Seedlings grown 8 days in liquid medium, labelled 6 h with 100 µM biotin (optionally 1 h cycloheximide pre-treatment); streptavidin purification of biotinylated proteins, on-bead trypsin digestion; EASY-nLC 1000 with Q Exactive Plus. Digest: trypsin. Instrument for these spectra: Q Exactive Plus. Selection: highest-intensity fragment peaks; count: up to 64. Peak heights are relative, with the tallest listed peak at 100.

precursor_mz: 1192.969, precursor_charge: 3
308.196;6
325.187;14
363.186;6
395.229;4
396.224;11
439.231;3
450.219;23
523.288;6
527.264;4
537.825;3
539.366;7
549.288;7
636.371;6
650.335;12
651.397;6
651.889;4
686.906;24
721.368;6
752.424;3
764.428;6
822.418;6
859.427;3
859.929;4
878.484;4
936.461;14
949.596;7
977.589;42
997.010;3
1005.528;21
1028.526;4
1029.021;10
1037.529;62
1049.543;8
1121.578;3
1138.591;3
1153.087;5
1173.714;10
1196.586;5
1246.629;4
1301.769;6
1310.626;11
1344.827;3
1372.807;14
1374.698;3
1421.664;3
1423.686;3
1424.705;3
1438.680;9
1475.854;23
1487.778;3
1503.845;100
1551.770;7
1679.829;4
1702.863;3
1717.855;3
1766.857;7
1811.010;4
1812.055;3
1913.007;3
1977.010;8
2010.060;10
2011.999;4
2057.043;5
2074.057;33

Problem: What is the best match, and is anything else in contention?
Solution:
1. GLLVRPQGGVPVQAMPPLSQLQNM[Oxidation]INTATVSSEK (confidence 99%)

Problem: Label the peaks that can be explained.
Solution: 308.196 is PPL internal; 325.187 is PVQ internal; 363.186 is y3; 395.229 is PPLS internal; 396.224 is PVQA internal; 439.231 is PQGGV internal; 450.219 is y4; 523.288 is PPLSQ internal; 527.264 is PVQAM internal; 537.825 is b11^2; 539.366 is b5; 549.288 is y5; 636.371 is PPLSQL internal; 650.335 is y6; 686.906 is b14^2; 721.368 is y7; 752.424 is b15^2; 822.418 is y8; 936.461 is y9; 949.596 is a10; 977.589 is b10; 1005.528 is y19-CH4SO^2; 1028.526 is y19-H2O^2; 1029.021 is y19-NH3^2; 1037.529 is y19^2; 1049.543 is y10; 1173.714 is b12; 1196.586 is y11; 1246.629 is y12-CH4SO; 1301.769 is b13; 1310.626 is y12; 1372.807 is b14; 1421.664 is y13-NH3; 1438.680 is y13; 1475.854 is a15; 1487.778 is y14-CH4SO; 1503.845 is b15; 1551.770 is y14; 1679.829 is y15; 1702.863 is y16-CH4SO; 1766.857 is y16; 1913.007 is y18-CH4SO; 1977.010 is y18; 2010.060 is y19-CH4SO; 2074.057 is y19

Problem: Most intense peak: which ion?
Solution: m/z 1503.845: b15, the first 15 residues (GLLVRPQGGVPVQAM), charge 1+.

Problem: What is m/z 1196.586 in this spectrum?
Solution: The signal at m/z 1196.586 corresponds to y11, namely the last 11 residues (MINTATVSSEK), charge 1+.

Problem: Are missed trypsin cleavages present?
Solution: Missed sites: 0.